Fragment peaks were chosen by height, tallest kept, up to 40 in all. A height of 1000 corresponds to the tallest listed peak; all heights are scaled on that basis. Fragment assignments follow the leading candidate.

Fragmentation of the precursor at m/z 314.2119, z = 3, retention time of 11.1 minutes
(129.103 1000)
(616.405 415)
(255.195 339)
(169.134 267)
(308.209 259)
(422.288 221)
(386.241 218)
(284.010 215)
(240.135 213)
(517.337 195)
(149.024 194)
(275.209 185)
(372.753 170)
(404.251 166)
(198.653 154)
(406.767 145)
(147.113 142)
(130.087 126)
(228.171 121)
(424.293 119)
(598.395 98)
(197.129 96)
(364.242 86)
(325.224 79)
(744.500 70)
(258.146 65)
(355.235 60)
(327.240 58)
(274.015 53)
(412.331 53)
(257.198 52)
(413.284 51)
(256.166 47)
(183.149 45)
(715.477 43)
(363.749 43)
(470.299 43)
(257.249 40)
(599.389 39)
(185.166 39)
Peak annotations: y1 at 147.113; y2 at 275.209; y3 at 404.251; y4 at 517.337; y5 at 616.405; y6 at 744.500; y6 2+ at 372.753; y7 2+ at 422.288; b2 at 197.129; b3 at 325.224; b4 at 424.293; y1-H2O at 129.103; y1-NH3 at 130.087; y2-H2O at 257.198; y3-H2O at 386.241; y5-H2O at 598.395; y6-H2O 2+ at 363.749; y6-NH3 2+ at 364.242; y7-H2O 2+ at 413.284; a2 at 169.134; precursor-H2O 3+ at 308.209; int VK at 228.171; int EK-H2O at 240.135; int EK at 258.146; int VKV at 327.240; int KVIE at 470.299
Rank 1: PVKVIEKK [99%]
Modifications: none | Elemental formula: C44H81N11O11 | Calculated mass: 939.6117 Da | Error: +2.3 ppm | Cleavages seen: 7 of 7 | Source protein: Dehydrogenase/reductase SDR family member 9 (DHRS9, Q9BPW9)

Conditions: The sample material stems from Homo sapiens. Fragmentation type: HCD.